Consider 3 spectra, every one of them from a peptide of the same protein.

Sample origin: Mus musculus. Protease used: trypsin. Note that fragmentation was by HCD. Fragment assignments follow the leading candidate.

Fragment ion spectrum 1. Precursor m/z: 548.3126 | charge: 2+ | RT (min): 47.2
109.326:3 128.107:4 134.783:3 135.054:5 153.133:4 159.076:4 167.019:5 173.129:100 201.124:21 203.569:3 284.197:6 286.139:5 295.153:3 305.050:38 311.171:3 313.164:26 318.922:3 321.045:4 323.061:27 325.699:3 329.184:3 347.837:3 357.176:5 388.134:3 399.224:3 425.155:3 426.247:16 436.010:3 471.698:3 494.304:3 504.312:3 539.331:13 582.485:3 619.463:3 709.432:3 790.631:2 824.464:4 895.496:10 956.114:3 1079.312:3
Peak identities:
ion	m/z
y1	153.13
y2	313.16
y3	426.25
y4	539.33
y6	709.43
y7	824.46
y8	895.50
b2	201.12
y2-H2O	295.15
a2	173.13
int GIL	284.20
int DGI	286.14
int LADG	357.18
int DGIL	399.22
Match: SLADGILLC[Carbamidomethyl]K[Label:13C(6)]
Assignment confidence: confident, 99%

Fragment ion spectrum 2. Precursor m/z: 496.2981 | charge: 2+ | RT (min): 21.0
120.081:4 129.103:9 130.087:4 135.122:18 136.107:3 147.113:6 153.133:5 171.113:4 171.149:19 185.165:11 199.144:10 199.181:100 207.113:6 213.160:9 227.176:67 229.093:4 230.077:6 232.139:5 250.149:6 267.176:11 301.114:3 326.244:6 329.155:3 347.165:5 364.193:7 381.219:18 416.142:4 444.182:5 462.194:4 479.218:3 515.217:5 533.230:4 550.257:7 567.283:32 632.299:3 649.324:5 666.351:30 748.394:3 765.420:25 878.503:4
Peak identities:
ion	m/z
y1	153.13
y2	267.18
y3	381.22
y5	567.28
y6	666.35
y7	765.42
y8	878.50
b2	227.18
b3	326.24
y1-H2O	135.12
y1-NH3	136.11
y2-NH3	250.15
y3-NH3	364.19
y4-NH3	479.22
y5-NH3	550.26
y6-NH3	649.32
y7-NH3	748.39
a2	199.18
int VA	171.11
int VV-CO	171.15
int LV-CO	185.17
int VV	199.14
int LV	213.16
int NN	229.09
int DN	230.08
int ADN	301.11
Match: ILVVADNNK[Label:13C(6)]
Assignment confidence: confident, 99%

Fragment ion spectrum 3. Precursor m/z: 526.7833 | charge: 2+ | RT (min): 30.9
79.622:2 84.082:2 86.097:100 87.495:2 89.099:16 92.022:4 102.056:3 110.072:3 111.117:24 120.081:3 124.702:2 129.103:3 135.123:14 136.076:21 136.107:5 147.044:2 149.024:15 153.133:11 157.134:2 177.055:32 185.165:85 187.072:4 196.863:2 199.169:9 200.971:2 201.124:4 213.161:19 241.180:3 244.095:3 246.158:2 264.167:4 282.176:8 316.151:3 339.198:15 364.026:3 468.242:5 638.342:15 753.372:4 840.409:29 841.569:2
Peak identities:
ion	m/z
y1	153.13
y2	282.18
y3	339.20
y4	468.24
y6	638.34
y7	753.37
y8	840.41
b2	213.16
y1-H2O	135.12
y1-NH3	136.11
y2-H2O	264.17
a2	185.17
int GE	187.07
int LS	201.12
int GEG	244.10
int LSD	316.15
imm. L/I	86.10
imm. E	102.06
Match: VLSDLGEGEK[Label:13C(6)]
Assignment confidence: confident, 99%

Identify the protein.
Plastin-1 (Pls1, Q3V0K9).

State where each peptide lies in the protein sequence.
ILVVADNNK (59-67), SLADGILLCK (158-167), VLSDLGEGEK (508-517).

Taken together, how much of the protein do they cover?
Together they cover 29 out of 630 residues (5%).